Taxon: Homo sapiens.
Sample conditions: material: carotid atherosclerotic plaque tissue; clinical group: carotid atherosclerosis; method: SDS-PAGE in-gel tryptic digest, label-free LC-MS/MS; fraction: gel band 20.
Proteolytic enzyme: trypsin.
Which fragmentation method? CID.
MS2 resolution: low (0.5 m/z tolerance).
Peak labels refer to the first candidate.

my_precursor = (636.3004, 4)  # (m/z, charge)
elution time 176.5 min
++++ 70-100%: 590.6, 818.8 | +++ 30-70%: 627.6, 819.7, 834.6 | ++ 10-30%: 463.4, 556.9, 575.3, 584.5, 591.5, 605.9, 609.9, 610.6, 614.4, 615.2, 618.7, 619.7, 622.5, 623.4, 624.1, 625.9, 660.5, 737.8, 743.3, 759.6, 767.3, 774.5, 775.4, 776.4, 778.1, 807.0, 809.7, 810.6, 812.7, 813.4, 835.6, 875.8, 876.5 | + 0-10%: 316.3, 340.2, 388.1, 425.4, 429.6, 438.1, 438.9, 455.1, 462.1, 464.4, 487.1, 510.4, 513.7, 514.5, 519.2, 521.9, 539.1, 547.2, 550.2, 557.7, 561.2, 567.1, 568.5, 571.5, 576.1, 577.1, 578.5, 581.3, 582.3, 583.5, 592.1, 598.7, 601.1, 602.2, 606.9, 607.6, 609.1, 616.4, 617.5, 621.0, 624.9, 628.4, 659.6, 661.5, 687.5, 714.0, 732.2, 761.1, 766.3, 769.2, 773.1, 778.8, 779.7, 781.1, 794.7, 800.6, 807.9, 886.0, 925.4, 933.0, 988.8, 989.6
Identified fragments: y3 = 316.3, y6 = 660.5, y7 = 774.5, y14++ = 809.7, b8 = 925.4, b8++ = 463.4, b13++ = 778.1, b14++ = 834.6, b15+++ = 590.6, y6 M+1 = 661.5
Peptide: ARPPQEDMTDREQLTNDKTPEA, 0.99
PTMs: none
Chemical formula: C103H168N32O41S
Monoisotopic mass: 2541.1765 Da
Precursor error: -1.6 ppm
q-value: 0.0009
From protein: Integrin alpha-8 (ITGA8, P53708)
Measured neutral mass: 2541.172 Da
Residues the ladder does not order: A1-M8, T9-Q13, D17-T19, P20-A22